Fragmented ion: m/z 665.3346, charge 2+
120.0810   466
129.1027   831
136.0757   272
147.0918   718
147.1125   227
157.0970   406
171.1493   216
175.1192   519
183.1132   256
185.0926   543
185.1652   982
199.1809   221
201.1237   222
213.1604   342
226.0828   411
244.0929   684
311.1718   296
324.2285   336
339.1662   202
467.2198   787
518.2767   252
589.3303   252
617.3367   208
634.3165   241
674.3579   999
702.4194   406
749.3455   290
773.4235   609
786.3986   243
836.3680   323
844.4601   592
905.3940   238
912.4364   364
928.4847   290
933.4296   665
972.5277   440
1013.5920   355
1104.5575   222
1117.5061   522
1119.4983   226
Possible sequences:
  VIPSPSDTTEAGR (99%)
Modifications: none
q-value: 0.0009
Residues whose order the peaks leave open: V1-I2, P3-S4, T8-G12
Labelled peaks:
mz,ion
175.1192,y1
185.1652,a2
213.1604,b2
467.2198,y9^2
634.3165,y6
749.3455,y7
836.3680,y8
933.4296,y9
1117.5061,y11

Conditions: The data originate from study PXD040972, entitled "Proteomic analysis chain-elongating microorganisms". Experimental condition: organism: Clostridium kluyveri-dominated enrichment culture; material: cell pellet; medium: mineral medium. The sample was digested using trypsin. The spectra come from Q Exactive, and fragmentation was by HCD.